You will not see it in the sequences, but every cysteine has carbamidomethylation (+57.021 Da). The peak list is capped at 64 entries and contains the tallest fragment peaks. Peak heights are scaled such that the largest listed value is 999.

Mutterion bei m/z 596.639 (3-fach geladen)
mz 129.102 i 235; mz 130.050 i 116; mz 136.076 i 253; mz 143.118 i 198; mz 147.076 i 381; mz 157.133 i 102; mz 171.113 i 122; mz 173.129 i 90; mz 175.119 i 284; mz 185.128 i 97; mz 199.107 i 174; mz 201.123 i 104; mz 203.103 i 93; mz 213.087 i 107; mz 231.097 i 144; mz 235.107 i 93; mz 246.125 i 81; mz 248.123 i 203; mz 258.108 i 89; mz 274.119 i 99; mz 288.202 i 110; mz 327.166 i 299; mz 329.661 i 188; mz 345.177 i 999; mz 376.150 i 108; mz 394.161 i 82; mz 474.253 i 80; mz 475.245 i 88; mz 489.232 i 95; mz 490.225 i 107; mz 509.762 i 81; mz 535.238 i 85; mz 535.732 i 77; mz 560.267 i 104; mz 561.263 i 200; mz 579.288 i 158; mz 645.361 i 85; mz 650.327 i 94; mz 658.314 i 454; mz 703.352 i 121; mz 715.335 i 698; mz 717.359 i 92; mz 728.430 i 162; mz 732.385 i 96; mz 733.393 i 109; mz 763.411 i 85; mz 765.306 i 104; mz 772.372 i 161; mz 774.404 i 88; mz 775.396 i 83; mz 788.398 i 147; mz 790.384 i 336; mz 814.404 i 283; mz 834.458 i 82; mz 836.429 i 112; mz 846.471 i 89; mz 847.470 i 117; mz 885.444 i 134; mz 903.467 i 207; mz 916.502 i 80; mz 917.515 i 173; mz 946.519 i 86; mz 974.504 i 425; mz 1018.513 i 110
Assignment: RGFNIDSLAVGPAEADR (99%)
Theoretical neutral mass: 1786.8962 Da; Share of listed intensity explained: 34%; Bond coverage: 10 of 16; Precursor neutral mass: 1786.895 Da; Order not shown by the fragments: R1-N4, I5-D6, E14-D16
Fragment annotation:
mz 129.102 i 235 annotation unassigned; mz 130.050 i 116 annotation unassigned; mz 136.076 i 253 annotation unassigned; mz 143.118 i 198 annotation unassigned; mz 147.076 i 381 annotation unassigned; mz 157.133 i 102 annotation unassigned; mz 171.113 i 122 annotation unassigned; mz 173.129 i 90 annotation unassigned; mz 175.119 i 284 annotation y1; mz 185.128 i 97 annotation unassigned; mz 199.107 i 174 annotation unassigned; mz 201.123 i 104 annotation unassigned; mz 203.103 i 93 annotation unassigned; mz 213.087 i 107 annotation unassigned; mz 231.097 i 144 annotation unassigned; mz 235.107 i 93 annotation unassigned; mz 246.125 i 81 annotation unassigned; mz 248.123 i 203 annotation unassigned; mz 258.108 i 89 annotation unassigned; mz 274.119 i 99 annotation unassigned; mz 288.202 i 110 annotation unassigned; mz 327.166 i 299 annotation unassigned; mz 329.661 i 188 annotation y6²⁺; mz 345.177 i 999 annotation unassigned; mz 376.150 i 108 annotation unassigned; mz 394.161 i 82 annotation unassigned; mz 474.253 i 80 annotation unassigned; mz 475.245 i 88 annotation b4; mz 489.232 i 95 annotation unassigned; mz 490.225 i 107 annotation y4; mz 509.762 i 81 annotation unassigned; mz 535.238 i 85 annotation unassigned; mz 535.732 i 77 annotation unassigned; mz 560.267 i 104 annotation unassigned; mz 561.263 i 200 annotation y5; mz 579.288 i 158 annotation unassigned; mz 645.361 i 85 annotation unassigned; mz 650.327 i 94 annotation unassigned; mz 658.314 i 454 annotation y6; mz 703.352 i 121 annotation b6; mz 715.335 i 698 annotation y7; mz 717.359 i 92 annotation unassigned; mz 728.430 i 162 annotation unassigned; mz 732.385 i 96 annotation unassigned; mz 733.393 i 109 annotation unassigned; mz 763.411 i 85 annotation unassigned; mz 765.306 i 104 annotation unassigned; mz 772.372 i 161 annotation b7-H2O; mz 774.404 i 88 annotation unassigned; mz 775.396 i 83 annotation unassigned; mz 788.398 i 147 annotation unassigned; mz 790.384 i 336 annotation b7; mz 814.404 i 283 annotation y8; mz 834.458 i 82 annotation unassigned; mz 836.429 i 112 annotation unassigned; mz 846.471 i 89 annotation unassigned; mz 847.470 i 117 annotation unassigned; mz 885.444 i 134 annotation y9; mz 903.467 i 207 annotation b8; mz 916.502 i 80 annotation unassigned; mz 917.515 i 173 annotation unassigned; mz 946.519 i 86 annotation unassigned; mz 974.504 i 425 annotation b9; mz 1018.513 i 110 annotation unassigned

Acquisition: Conditions of this sample: organism: Synechococcus; treatment: cyanophage infection. Digestion protease: trypsin. Fragmentation was carried out by HCD, with Q Exactive as the instrument.